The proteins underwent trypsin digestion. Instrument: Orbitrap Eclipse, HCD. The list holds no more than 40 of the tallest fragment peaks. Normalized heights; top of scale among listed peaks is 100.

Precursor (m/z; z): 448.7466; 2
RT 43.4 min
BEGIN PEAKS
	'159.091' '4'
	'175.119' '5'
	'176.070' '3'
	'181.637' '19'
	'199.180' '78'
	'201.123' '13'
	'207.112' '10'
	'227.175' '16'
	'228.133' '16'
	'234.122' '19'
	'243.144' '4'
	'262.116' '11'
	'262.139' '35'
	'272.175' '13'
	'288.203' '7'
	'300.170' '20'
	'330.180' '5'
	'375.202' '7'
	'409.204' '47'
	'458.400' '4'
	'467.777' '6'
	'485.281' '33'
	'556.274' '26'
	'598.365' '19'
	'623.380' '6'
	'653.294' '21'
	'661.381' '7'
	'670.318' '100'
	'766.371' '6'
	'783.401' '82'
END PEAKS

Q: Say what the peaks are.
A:
199.180,a2
227.175,b2
228.133,internal LN
234.122,internal NF-28
262.116,internal NF
262.139,y2
375.202,internal LNF
409.204,y3
556.274,y4
653.294,y5-17
670.318,y5
766.371,y6-17
783.401,y6

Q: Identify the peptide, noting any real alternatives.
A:
- ILNFFDK, probability 99%

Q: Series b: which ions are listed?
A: b2.

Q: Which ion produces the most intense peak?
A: The ion at m/z 670.318 is y5, corresponding to the last 5 residues (NFFDK), charge 1+.

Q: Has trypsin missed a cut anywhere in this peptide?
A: Count: 0.

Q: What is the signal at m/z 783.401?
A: m/z 783.401 is assigned as y6, that is, the last 6 residues (LNFFDK), charge 1+.